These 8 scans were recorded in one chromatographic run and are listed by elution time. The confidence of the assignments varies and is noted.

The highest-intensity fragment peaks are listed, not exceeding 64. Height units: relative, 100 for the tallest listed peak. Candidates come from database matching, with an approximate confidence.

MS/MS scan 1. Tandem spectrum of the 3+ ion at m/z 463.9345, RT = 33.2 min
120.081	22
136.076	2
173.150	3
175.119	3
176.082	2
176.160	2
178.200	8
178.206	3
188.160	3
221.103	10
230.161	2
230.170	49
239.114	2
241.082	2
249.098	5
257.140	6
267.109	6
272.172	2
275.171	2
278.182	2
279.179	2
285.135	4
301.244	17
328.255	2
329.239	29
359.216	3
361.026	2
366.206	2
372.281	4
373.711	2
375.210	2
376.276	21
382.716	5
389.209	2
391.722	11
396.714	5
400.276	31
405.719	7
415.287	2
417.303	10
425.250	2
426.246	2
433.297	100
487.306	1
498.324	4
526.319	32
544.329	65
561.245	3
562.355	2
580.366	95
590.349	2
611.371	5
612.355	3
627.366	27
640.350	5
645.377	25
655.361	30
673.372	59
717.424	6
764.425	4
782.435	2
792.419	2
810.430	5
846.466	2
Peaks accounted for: no assignments
Proposed peptides: not identified

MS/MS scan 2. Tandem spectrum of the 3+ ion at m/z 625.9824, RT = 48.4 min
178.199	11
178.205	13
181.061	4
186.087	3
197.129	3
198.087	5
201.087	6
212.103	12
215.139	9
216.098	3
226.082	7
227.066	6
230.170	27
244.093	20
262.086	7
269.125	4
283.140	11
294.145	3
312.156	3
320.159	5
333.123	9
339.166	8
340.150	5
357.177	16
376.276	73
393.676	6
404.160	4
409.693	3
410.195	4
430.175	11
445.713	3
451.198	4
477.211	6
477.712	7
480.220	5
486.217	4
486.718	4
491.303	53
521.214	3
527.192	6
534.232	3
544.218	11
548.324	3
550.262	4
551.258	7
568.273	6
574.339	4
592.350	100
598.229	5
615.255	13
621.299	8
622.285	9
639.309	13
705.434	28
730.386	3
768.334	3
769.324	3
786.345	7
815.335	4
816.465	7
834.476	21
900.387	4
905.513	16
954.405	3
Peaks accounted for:
| m/z | ion |
|---|---|
| 376.276 | y1 +K[+229.1629] |
| 491.303 | y2 +D |
| 592.350 | y3 +T |
| 705.434 | y4 +I |
| 834.476 | y5 +E |
| 905.513 | y6 +A |
| 244.093 | b2 +QD |
| 357.177 | b3 +L |
| 568.273 | b5 +PN |
| 639.309 | b6 +A |
| 786.345 | b7 +M[+15.9949] |
| 900.387 | b8 +N |
| 574.339 | y3-H2O |
| 816.465 | y5-H2O |
| 226.082 | b2-H2O |
| 227.066 | b2-NH3 |
| 339.166 | b3-H2O |
| 340.150 | b3-NH3 |
| 550.262 | b5-H2O |
| 621.299 | b6-H2O |
| 622.285 | b6-NH3 |
| 768.334 | b7-H2O |
| 769.324 | b7-NH3 |
| 954.405 | b9-NH3 |
| 216.098 | a2 |
| 186.087 | int. NA |
| 197.129 | int. IT-H2O |
| 201.087 | int. AE |
| 212.103 | int. PN |
| 215.139 | int. IT |
| 262.086 | int. M[+15.9949]N |
| 283.140 | int. PNA |
| 333.123 | int. NAM[+15.9949] |
| 404.160 | int. AM[+15.9949]NA |
| 430.175 | int. PNAM[+15.9949] |
| 544.218 | int. PNAM[+15.9949]N |
| 615.255 | int. PNAM[+15.9949]NA |
| 230.170 | tag ion |
Proposed peptides: {"QDLPNAM[+15.9949]NAAEITDK[+229.1629]": 0.99}
Mods: oxidation on M7 and a TMT 6/10/11-plex tag on K15 | Matched intensity: 82% | Bonds covered: 12 of 14

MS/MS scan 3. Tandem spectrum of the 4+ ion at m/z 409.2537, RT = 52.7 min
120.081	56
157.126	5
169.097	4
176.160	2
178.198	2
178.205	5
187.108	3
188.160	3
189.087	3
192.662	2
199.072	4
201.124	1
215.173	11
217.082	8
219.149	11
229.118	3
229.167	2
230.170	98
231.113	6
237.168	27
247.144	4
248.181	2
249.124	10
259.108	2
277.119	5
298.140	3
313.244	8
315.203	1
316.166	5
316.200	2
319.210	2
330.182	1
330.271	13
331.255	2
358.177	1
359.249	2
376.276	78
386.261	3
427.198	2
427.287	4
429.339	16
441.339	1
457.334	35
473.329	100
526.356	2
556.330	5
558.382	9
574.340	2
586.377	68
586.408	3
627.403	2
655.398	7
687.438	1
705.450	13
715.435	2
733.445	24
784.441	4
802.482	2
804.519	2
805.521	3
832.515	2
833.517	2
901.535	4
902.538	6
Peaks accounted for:
| m/z | ion |
|---|---|
| 376.276 | y1 +K[+229.1629] |
| 473.329 | y2 +P |
| 237.168 | y2^2+ |
| 586.408 | y3 +L |
| 802.482 | y5 +SE |
| 457.334 | b2 +K[+229.1629]V |
| 586.377 | b3 +E |
| 733.445 | b4 +F |
| 832.515 | b5 +V |
| 359.249 | y1-NH3 |
| 715.435 | b4-H2O |
| 901.535 | b6-H2O |
| 330.271 | a1 |
| 429.339 | a2 |
| 558.382 | a3 |
| 705.450 | a4 |
| 804.519 | a5 |
| 169.097 | int. VS-H2O |
| 187.108 | int. VS |
| 189.087 | int. SE-CO |
| 199.072 | int. SE-H2O |
| 201.124 | int. VE-CO |
| 217.082 | int. SE |
| 219.149 | int. FV-CO |
| 229.118 | int. VE |
| 247.144 | int. FV |
| 249.124 | int. EF-CO |
| 259.108 | int. EF-H2O |
| 277.119 | int. EF |
| 120.081 | imm F |
| 230.170 | tag ion |
| 833.517 | b5 M+1 |
Proposed peptides: {"K[+229.1629]VEFVSELPK[+229.1629]": 0.95}
Mods: a TMT 6/10/11-plex tag on K1 and a TMT 6/10/11-plex tag on K10 | Matched intensity: 85% | Bonds covered: 7 of 9

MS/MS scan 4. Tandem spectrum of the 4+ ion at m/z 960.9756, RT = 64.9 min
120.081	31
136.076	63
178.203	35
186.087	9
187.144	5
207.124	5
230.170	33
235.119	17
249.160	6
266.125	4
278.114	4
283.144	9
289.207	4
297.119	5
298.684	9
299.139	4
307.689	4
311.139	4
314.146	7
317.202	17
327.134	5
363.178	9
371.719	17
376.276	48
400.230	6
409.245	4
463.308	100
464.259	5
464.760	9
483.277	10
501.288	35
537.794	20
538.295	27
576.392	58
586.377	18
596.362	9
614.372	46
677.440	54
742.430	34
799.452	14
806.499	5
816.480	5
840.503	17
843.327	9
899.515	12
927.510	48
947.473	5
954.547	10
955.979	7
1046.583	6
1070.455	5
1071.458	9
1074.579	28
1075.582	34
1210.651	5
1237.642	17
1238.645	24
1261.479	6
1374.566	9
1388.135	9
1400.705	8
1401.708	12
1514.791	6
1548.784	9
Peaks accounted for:
| m/z | ion |
|---|---|
| 376.276 | y1 +K[+229.1629] |
| 463.308 | y2 +S |
| 576.392 | y3 +L |
| 677.440 | y4 +T |
| 840.503 | y5 +Y |
| 954.547 | y6 +N |
| 317.202 | b1 +[+229.1629]-S |
| 501.288 | b3 +PS |
| 614.372 | b4 +I |
| 742.430 | b5 +Q |
| 799.452 | b6 +G |
| 927.510 | b7 +Q |
| 1074.579 | b8 +F |
| 1237.642 | b9 +Y |
| 1400.705 | b10 +Y |
| 483.277 | b3-H2O |
| 596.362 | b4-H2O |
| 289.207 | a1 |
| 586.377 | a4 |
| 899.515 | a7 |
| 1046.583 | a8 |
| 186.087 | int. QG |
| 207.124 | int. PH-CO |
| 235.119 | int. PH |
| 266.125 | int. HQ |
| 278.114 | int. NY |
| 283.144 | int. FY-CO |
| 299.139 | int. YY-CO |
| 311.139 | int. FY |
| 314.146 | int. QGQ |
| 327.134 | int. YY |
| 363.178 | int. PHQ |
| 120.081 | imm F |
| 136.076 | imm Y |
| 230.170 | tag ion |
| 1075.582 | b8 M+1 |
| 1238.645 | b9 M+1 |
| 1401.708 | b10 M+1 |
Proposed peptides: {"[+229.1629]-SPSIQGQFYYISDNTPHQSYDDLNYTLSK[+229.1629] at M+1": 0.85}
Mods: a TMT 6/10/11-plex tag on the N-terminus and a TMT 6/10/11-plex tag on K29 | Matched intensity: 78% | Bonds covered: 15 of 28

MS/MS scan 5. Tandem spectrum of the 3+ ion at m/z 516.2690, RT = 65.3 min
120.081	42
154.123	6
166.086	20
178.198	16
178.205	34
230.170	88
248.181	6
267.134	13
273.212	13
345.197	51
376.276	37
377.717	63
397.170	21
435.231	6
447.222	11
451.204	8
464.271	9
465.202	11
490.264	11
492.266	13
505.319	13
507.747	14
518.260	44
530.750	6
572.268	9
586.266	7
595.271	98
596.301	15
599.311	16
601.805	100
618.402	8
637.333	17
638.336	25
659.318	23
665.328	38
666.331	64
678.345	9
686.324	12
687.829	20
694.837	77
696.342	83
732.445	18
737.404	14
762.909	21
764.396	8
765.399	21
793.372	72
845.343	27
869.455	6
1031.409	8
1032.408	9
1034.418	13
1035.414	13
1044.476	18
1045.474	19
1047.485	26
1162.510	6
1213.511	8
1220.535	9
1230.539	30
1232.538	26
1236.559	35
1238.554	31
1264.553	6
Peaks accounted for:
| m/z | ion |
|---|---|
| 376.276 | y1 +K[+229.1629] |
| 505.319 | y2 +E |
| 618.402 | y3 +L |
| 732.445 | y4 +N |
| 869.455 | y5 +D[+21.9819] |
| 435.231 | y5^2+ |
| 601.805 | y7^2+ +FW |
| 345.197 | b1 +[+229.1629]-D |
| 492.266 | b2 +F |
| 678.345 | b3 +W |
| 464.271 | a2 |
| 120.081 | imm F |
| 230.170 | tag ion |
Proposed peptides: {"[+229.1629]-DFWDNLEK[+229.1629] with a sodium ion in place of a proton (+21.982 Da) (unlocalised)": 0.90}

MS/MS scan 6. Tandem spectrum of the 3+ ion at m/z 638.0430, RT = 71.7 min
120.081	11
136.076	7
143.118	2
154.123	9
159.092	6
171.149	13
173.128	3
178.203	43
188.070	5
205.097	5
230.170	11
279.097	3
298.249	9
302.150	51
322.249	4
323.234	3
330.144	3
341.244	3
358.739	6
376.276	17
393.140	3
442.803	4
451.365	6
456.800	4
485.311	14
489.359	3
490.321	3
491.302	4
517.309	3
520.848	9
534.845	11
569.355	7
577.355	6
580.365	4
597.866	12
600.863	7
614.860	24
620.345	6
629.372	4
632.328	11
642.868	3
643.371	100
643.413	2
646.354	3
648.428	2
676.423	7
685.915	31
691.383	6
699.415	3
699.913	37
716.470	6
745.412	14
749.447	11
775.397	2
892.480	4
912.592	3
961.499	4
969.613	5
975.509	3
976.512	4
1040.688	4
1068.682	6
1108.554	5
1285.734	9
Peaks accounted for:
| m/z | ion |
|---|---|
| 205.097 | y1 +W |
| 302.150 | y2 +P |
| 716.470 | b2 +[+229.1629]-K[+229.1629]E |
| 358.739 | b2^2+ |
| 912.592 | b4 +PV |
| 456.800 | b4^2+ |
| 969.613 | b5 +G |
| 485.311 | b5^2+ |
| 1068.682 | b6 +V |
| 534.845 | b6^2+ |
| 614.860 | b7^2+ +C[+57.0215] |
| 1285.734 | b8 +G |
| 643.371 | b8^2+ |
| 699.913 | b9^2+ +I |
| 749.447 | b10^2+ +V |
| 1040.688 | a6 |
| 159.092 | imm W |
| 230.170 | tag ion |
Proposed peptides: {"[+229.1629]-K[+229.1629]EPVGVC[+57.0215]GIVIPW": 0.99}
Mods: a TMT 6/10/11-plex tag on the N-terminus, a TMT 6/10/11-plex tag on K1 and carbamidomethylation on C7 | Matched intensity: 49% | Bonds covered: 10 of 12

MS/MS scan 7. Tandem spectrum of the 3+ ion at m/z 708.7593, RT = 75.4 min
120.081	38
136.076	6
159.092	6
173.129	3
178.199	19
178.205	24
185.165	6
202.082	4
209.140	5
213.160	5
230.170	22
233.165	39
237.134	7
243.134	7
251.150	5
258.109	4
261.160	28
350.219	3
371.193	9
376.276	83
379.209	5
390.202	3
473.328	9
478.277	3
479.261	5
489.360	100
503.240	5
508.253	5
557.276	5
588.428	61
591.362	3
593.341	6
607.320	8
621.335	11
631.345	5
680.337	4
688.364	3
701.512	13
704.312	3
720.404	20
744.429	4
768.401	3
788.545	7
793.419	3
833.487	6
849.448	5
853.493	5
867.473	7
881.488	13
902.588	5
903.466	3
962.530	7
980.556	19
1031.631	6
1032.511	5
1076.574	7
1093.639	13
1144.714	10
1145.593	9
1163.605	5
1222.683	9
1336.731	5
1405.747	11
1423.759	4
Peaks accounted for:
| m/z | ion |
|---|---|
| 376.276 | y1 +K[+229.1629] |
| 489.360 | y2 +L |
| 588.428 | y3 +V |
| 701.512 | y4 +L |
| 788.545 | y5 +S |
| 902.588 | y6 +N |
| 1031.631 | y7 +E |
| 1144.714 | y8 +L |
| 261.160 | b2 +LF |
| 631.345 | b5 +LEQ |
| 744.429 | b6 +I |
| 881.488 | b7 +H |
| 980.556 | b8 +V |
| 1093.639 | b9 +L |
| 1222.683 | b10 +E |
| 1336.731 | b11 +N |
| 1423.759 | b12 +S |
| 1405.747 | b12-H2O |
| 233.165 | a2 |
| 853.493 | a7 |
| 185.165 | int. VL-CO |
| 202.082 | int. NS |
| 209.140 | int. HV-CO |
| 213.160 | int. VL |
| 237.134 | int. HV |
| 243.134 | int. LE |
| 251.150 | int. IH |
| 258.109 | int. EQ |
| 350.219 | int. IHV |
| 371.193 | int. LEQ |
| 379.209 | int. QIH |
| 390.202 | int. FLE |
| 478.277 | int. QIHV |
| 479.261 | int. HVLE |
| 508.253 | int. EQIH |
| 120.081 | imm F |
| 230.170 | tag ion |
Proposed peptides: {"LFLEQIHVLENSLVLK[+229.1629]": 0.99}
Mods: a TMT 6/10/11-plex tag on K16 | Matched intensity: 74% | Bonds covered: 12 of 15

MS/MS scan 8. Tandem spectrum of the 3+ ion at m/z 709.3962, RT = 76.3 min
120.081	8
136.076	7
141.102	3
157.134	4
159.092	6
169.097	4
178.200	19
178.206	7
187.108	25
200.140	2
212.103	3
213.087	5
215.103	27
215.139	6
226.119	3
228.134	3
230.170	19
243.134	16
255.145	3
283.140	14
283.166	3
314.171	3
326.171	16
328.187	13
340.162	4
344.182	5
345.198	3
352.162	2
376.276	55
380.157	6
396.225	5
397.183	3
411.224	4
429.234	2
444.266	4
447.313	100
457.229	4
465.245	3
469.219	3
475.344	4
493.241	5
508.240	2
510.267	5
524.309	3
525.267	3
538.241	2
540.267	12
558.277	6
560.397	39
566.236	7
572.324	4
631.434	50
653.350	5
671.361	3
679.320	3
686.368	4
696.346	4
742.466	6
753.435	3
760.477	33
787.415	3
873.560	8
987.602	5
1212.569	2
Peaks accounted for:
| m/z | ion |
|---|---|
| 376.276 | y1 +K[+229.1629] |
| 447.313 | y2 +A |
| 560.397 | y3 +I |
| 631.434 | y4 +A |
| 760.477 | y5 +E |
| 873.560 | y6 +L |
| 987.602 | y7 +N |
| 215.103 | b2 +DV |
| 328.187 | b3 +L |
| 457.229 | b4 +E |
| 558.277 | b5 +T |
| 671.361 | b6 +L |
| 742.466 | y5-H2O |
| 540.267 | b5-H2O |
| 653.350 | b6-H2O |
| 187.108 | a2 |
| 429.234 | a4 |
| 141.102 | int. PA-CO |
| 169.097 | int. PA |
| 200.140 | int. NL-CO |
| 212.103 | int. GGP |
| 215.139 | int. TL |
| 226.119 | int. GPA |
| 228.134 | int. NL |
| 243.134 | int. LE |
| 283.140 | int. PAN |
| 314.171 | int. LEA |
| 326.171 | int. LET-H2O |
| 340.162 | int. GPAN |
| 344.182 | int. LET |
| 396.225 | int. PANL |
| 525.267 | int. PANLE |
| 159.092 | imm W |
| 230.170 | tag ion |
Proposed peptides: {"DVLETLWGGPANLEAIAK[+229.1629]": 0.99}
Mods: a TMT 6/10/11-plex tag on K18 | Matched intensity: 79% | Bonds covered: 12 of 17

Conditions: Organism(s): Mus musculus. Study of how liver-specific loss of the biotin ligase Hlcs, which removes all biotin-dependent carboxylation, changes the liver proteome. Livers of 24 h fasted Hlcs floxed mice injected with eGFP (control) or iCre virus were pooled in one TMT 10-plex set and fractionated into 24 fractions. The sample: run type: fraction series; material: liver; genotype: Hlcs floxed; time: 24 h fasted; tmt mix: eGFP-injected control and iCre-injected Hlcs liver knockout; fraction: 4. Proteolytic enzyme: trypsin. Instrument: Orbitrap Fusion Lumos (fragmentation by HCD).